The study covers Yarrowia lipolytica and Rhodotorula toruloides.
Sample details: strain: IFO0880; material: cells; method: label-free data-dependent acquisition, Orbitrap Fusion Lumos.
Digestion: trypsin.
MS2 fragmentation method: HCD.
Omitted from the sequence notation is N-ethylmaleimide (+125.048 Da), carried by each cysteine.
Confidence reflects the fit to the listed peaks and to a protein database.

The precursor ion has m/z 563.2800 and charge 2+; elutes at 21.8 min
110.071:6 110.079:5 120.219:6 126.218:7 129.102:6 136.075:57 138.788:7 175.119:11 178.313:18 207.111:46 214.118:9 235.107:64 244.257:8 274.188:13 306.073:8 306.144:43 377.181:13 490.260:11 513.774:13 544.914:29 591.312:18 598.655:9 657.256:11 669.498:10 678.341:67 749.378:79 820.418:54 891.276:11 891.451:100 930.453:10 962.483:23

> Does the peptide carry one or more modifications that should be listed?
Negative.

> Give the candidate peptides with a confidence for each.
YAAAASTSEVR (prob. 0.99)

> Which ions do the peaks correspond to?
Y immonium at 136.075, y1 at 175.119, a2 at 207.111, internal-AAA at 214.118, b2 at 235.107, y2 at 274.188, b3 at 306.144, b4 at 377.181, y4 at 490.260, y5 at 591.312, y6 at 678.341, y7 at 749.378, y8 at 820.418, y9 at 891.451, y10 at 962.483

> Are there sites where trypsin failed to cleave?
No site was missed.

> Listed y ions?
y1, y2, y4, y5, y6, y7, y8, y9 and y10.

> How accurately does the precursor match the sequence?
The mass error is -0.7 ppm, as the calculated m/z is 563.2804.